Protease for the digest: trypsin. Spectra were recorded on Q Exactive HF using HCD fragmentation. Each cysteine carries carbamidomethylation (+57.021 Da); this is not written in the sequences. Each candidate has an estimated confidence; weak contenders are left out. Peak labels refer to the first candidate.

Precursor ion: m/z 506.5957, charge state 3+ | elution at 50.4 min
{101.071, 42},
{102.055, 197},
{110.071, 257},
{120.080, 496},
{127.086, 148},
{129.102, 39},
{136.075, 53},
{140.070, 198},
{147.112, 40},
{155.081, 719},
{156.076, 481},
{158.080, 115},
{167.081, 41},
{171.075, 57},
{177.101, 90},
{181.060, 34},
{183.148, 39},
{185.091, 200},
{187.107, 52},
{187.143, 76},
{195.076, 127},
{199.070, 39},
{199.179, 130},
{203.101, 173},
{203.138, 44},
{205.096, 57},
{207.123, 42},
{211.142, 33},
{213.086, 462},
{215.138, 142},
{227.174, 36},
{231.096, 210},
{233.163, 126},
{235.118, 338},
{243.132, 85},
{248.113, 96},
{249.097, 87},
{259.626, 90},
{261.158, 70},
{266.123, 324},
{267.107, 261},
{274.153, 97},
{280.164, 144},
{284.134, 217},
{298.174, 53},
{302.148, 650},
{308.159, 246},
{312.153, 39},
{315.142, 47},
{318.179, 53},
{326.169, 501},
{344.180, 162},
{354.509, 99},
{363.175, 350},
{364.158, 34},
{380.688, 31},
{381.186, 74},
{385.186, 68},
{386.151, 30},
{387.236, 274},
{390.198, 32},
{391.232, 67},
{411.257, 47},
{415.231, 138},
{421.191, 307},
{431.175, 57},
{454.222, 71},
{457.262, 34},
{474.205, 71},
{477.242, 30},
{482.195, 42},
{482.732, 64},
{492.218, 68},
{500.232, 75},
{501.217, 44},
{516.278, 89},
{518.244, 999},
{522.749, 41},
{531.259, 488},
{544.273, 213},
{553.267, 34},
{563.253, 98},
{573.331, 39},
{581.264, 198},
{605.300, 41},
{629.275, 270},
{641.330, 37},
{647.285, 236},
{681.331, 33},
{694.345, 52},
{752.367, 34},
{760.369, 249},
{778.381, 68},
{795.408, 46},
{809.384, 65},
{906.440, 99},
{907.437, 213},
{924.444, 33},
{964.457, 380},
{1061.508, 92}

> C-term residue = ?
Histidine (H)

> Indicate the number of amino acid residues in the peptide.
13 amino acid residues.

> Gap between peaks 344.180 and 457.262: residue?
Observed 113.082, residue mass 113.084, matched to leucine or isoleucine (L/I).

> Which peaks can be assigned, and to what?
518.244,y4
155.081,int. PG
302.148,int. PGF
326.169,b3-18
120.080,immonium F
531.259,y9^2+
156.076,y1
213.086,b2-18
964.457,y8
363.175,int. PHQ
235.118,int. PH
266.123,y2-18
421.191,y3
629.275,y5-18
267.107,y2-17
110.071,immonium H
760.369,y6
647.285,y5
284.134,y2
544.273,int. PGFIE
907.437,y7
231.096,b2
102.055,a1
203.101,a2
344.180,b3
127.086,int. PG-28
215.138,int. TL
415.231,int. LPGF
199.179,int. LL-28
233.163,int. FI-28
1061.508,y9
177.101,int. GF-28
259.626,y4^2+
243.132,int. IE
187.143,int. TL-28
500.232,y4-18
454.222,y7^2+
261.158,int. FI
492.218,int. EPHQ
482.732,y8^2+
205.096,int. GF
318.179,int. GFI
315.142,y5-18^2+
501.217,y4-17
207.123,int. PH-28
101.071,immonium Q
522.749,y9-17^2+
183.148,int. LP-28
227.174,int. LL
364.158,int. EPH
457.262,b4
211.142,int. LP
390.198,int. FIE
380.688,y6^2+
477.242,int. IEPH

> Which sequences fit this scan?
1. ETLLPGFIEPHQH (99%)